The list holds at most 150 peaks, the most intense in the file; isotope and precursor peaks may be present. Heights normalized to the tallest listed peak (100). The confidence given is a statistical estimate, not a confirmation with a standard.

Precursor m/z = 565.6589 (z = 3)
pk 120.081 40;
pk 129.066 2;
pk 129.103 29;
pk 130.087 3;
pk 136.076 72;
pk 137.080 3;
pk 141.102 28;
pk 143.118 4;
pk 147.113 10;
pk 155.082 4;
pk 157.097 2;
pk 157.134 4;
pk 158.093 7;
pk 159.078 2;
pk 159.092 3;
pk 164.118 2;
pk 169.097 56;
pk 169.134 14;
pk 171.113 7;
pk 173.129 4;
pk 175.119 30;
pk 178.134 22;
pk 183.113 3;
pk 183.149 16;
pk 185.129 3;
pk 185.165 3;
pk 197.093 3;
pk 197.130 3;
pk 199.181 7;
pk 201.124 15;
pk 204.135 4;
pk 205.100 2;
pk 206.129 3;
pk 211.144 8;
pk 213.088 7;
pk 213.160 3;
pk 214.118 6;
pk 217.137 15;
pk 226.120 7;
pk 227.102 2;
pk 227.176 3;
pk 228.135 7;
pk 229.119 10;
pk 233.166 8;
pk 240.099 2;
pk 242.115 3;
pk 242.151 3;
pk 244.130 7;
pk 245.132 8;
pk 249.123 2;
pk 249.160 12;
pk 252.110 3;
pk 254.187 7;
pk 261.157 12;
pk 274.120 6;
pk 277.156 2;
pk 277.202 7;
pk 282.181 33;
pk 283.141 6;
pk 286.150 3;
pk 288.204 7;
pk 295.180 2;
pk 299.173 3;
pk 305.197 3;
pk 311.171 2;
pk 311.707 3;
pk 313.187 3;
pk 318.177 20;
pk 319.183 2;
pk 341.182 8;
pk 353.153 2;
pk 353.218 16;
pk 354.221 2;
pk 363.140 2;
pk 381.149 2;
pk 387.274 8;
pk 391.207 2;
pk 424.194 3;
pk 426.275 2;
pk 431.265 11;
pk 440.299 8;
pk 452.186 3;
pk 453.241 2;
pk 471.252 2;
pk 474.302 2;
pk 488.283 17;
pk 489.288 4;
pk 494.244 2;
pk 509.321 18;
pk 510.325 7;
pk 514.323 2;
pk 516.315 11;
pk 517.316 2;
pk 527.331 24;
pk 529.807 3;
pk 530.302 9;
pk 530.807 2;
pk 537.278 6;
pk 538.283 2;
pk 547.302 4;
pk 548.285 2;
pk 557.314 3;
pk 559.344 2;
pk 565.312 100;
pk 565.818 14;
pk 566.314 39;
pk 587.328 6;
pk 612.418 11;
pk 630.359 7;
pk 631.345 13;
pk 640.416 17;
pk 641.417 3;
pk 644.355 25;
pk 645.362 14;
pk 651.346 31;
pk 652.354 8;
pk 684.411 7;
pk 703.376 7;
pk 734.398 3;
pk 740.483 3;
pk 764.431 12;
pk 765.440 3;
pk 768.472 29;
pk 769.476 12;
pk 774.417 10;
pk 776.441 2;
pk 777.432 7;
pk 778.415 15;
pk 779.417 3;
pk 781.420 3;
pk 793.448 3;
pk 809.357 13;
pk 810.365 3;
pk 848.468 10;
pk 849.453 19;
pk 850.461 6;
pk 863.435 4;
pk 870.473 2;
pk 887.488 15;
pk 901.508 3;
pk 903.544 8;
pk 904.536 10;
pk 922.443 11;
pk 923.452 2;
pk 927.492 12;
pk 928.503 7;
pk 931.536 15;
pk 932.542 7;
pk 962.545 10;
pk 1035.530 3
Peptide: RAVISLQYIYGIGNK
P(correct): 99%
Modified residues: none; Molecular formula: C78H127N21O21; Theoretical neutral mass: 1693.9515 Da; Mass error: +2.0 ppm; Bond coverage: 11 of 14; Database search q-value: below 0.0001; From protein: Small ribosomal subunit protein uS13 (rpsM, Q1D751); Location: 14-28; Order not fixed by the main ion series: R1-I4
Peak labels: y1 147.113, y2 261.157, y3 318.177, y4 431.265, y5 488.283, y6 651.346, y7 764.431, y8 927.492, b4 440.299, b5 527.331, b6 640.416, b7 768.472, b8 931.536, y1-H2O 129.103, y1-NH3 130.087, y2-NH3 244.130, y5-NH3 471.252, b5-H2O 509.321, b6-H2O²⁺ 311.707, a6 612.418, a7 740.483, a8 903.544, int. GIG 228.135, immonium Y 136.076, immonium Y isotope 137.080, y3 isotope 319.183, y5 isotope 489.288, b5-H2O isotope 510.325, b6 isotope 641.417, y6 isotope 652.354, y7 isotope 765.440, b7 isotope 769.476, y8 isotope 928.503, b8 isotope 932.542

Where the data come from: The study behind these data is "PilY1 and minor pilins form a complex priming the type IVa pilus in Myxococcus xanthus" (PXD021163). Organism: Myxococcus xanthus DK 1622. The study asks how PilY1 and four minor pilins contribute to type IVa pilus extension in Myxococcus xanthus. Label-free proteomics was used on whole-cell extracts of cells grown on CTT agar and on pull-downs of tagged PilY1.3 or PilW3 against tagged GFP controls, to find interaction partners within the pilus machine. Experimental condition: strain: DK1622 derivative. Proteins were proteolysed with trypsin. The instrument used was Q Exactive.